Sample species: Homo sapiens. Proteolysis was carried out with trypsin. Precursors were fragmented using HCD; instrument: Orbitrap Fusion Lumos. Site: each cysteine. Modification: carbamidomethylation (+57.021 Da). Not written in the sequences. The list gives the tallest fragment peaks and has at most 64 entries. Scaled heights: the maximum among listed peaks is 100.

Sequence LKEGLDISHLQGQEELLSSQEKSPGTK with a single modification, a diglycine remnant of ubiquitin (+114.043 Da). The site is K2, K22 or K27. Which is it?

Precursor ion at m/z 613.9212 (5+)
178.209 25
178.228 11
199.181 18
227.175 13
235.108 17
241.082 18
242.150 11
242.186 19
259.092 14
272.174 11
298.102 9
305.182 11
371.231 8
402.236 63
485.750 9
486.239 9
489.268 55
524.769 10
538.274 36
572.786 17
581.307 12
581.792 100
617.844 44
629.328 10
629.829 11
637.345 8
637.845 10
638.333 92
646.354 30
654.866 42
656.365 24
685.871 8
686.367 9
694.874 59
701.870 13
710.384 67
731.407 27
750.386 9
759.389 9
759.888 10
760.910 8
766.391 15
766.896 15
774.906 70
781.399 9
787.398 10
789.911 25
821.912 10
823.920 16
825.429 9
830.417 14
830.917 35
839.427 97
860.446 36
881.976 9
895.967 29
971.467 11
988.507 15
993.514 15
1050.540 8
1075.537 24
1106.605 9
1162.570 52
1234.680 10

The site of modification is K22; the peptide is LKEGLDISHLQGQEELLSSQEK[GG]SPGTK. The evidence from y(3) at 305.182, y(4) at 402.236 and y(5) at 489.268 fits K22 and not K27. A modification at K22 accounts for y(10)²⁺ at 581.792, y(11)²⁺ at 638.333 and b(15)²⁺ at 839.427, whereas one at K2 does not.

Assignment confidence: firm, 99%
Fragment assignments: 199.181 (internal LL-CO), 227.175 (internal LL), 241.082 (internal EE-H2O), 242.150 (internal LQ), 242.186 (b(2)), 259.092 (internal EE), 305.182 (y(3)), 371.231 (b(3)), 402.236 (y(4)), 485.750 (y(8)-H2O²⁺), 486.239 (y(8)-NH3²⁺), 489.268 (y(5)), 538.274 (y(9)²⁺), 572.786 (y(10)-H2O²⁺), 581.792 (y(10)²⁺), 617.844 (b(11)²⁺), 629.328 (y(11)-H2O²⁺), 629.829 (y(11)-H2O²⁺+i), 637.345 (b(12)-H2O²⁺), 637.845 (b(12)-NH3²⁺), 638.333 (y(11)²⁺), 646.354 (b(12)²⁺), 656.365 (b(6)), 685.871 (y(12)-H2O²⁺), 686.367 (y(12)-NH3²⁺), 694.874 (y(12)²⁺), 701.870 (b(13)-NH3²⁺), 710.384 (b(13)²⁺), 731.407 (y(6)), 750.386 (y(13)-H2O²⁺), 759.389 (y(13)²⁺), 759.888 (y(13)²⁺+i), 766.391 (y(20)³⁺), 774.906 (b(14)²⁺), 823.920 (y(14)²⁺), 830.417 (b(15)-H2O²⁺), 830.917 (b(15)-NH3²⁺), 839.427 (b(15)²⁺), 860.446 (y(7)), 895.967 (b(16)²⁺), 988.507 (y(8)), 1075.537 (y(9)), 1162.570 (y(10)), 1234.680 (b(11))